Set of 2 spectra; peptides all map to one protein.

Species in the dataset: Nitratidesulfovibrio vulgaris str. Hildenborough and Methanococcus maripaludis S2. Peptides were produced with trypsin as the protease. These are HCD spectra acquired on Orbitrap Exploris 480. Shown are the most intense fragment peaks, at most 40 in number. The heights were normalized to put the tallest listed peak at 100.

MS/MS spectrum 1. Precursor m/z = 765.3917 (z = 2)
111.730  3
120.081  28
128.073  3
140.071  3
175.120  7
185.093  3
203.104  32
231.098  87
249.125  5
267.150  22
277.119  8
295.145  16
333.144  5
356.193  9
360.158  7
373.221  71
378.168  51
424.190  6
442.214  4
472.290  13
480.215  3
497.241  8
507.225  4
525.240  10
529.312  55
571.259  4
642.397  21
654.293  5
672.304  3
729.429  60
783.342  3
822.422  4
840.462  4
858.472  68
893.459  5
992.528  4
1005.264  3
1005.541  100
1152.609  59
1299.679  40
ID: TEFFFESLGVPTR
How sure: secure, 99%
Also possible: nothing close
Explained peaks:
111.730  3 (n/a)
120.081  28 (immonium F)
128.073  3 (n/a)
140.071  3 (n/a)
175.120  7 (y1+)
185.093  3 (n/a)
203.104  32 (a2+)
231.098  87 (b2+)
249.125  5 (int EF-CO)
267.150  22 (int FF-CO)
277.119  8 (int EF)
295.145  16 (int FF)
333.144  5 (n/a)
356.193  9 (y3-NH3+)
360.158  7 (b3-H2O+)
373.221  71 (y3+)
378.168  51 (b3+)
424.190  6 (int EFF)
442.214  4 (int FFF)
472.290  13 (y4+)
480.215  3 (n/a)
497.241  8 (a4+)
507.225  4 (b4-H2O+)
525.240  10 (b4+)
529.312  55 (y5+)
571.259  4 (int EFFF)
642.397  21 (y6+)
654.293  5 (b5-H2O+)
672.304  3 (b5+)
729.429  60 (y7+)
783.342  3 (b6-H2O+)
822.422  4 (n/a)
840.462  4 (y8-H2O+)
858.472  68 (y8+)
893.459  5 (n/a)
992.528  4 (n/a)
1005.264  3 (n/a)
1005.541  100 (y9+)
1152.609  59 (y10+)
1299.679  40 (y11+)

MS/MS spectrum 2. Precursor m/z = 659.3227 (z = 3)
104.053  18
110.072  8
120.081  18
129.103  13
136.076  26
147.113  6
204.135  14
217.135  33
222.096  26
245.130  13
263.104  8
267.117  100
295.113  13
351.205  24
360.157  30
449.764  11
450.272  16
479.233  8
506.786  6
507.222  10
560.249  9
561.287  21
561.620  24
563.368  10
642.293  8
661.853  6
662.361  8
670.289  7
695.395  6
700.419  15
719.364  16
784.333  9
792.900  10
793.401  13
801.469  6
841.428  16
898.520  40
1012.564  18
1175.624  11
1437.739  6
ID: MYPFDFYNPTHIVFGK
How sure: secure, 99%
Also possible: nothing close
Explained peaks:
104.053  18 (immonium M)
110.072  8 (immonium H)
120.081  18 (immonium F)
129.103  13 (y1-H2O+)
136.076  26 (immonium Y)
147.113  6 (y1+)
204.135  14 (y2+)
217.135  33 (int PF-CO)
222.096  26 (n/a)
245.130  13 (int PF)
263.104  8 (int FD)
267.117  100 (a2+)
295.113  13 (b2+)
351.205  24 (y3+)
360.157  30 (int PFD)
449.764  11 (y8++)
450.272  16 (y4+)
479.233  8 (n/a)
506.786  6 (y9++)
507.222  10 (n/a)
560.249  9 (n/a)
561.287  21 (y14+++)
561.620  24 (y14+++ isotope)
563.368  10 (n/a)
642.293  8 (n/a)
661.853  6 (y11++)
662.361  8 (y11++ isotope)
670.289  7 (int PFDFY)
695.395  6 (int PTHIVF)
700.419  15 (y6+)
719.364  16 (y12++)
784.333  9 (int PFDFYN)
792.900  10 (y13++)
793.401  13 (y13++ isotope)
801.469  6 (y7+)
841.428  16 (y14++)
898.520  40 (y8+)
1012.564  18 (y9+)
1175.624  11 (y10+)
1437.739  6 (n/a)

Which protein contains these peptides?
Alcohol dehydrogenase, iron-containing (DVU_2201, Q729Z6, Nitratidesulfovibrio vulgaris).

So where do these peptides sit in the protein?
MYPFDFYNPTHIVFGK (1-16), TEFFFESLGVPTR (328-340).

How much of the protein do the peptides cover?
8% (29 of 385 residues).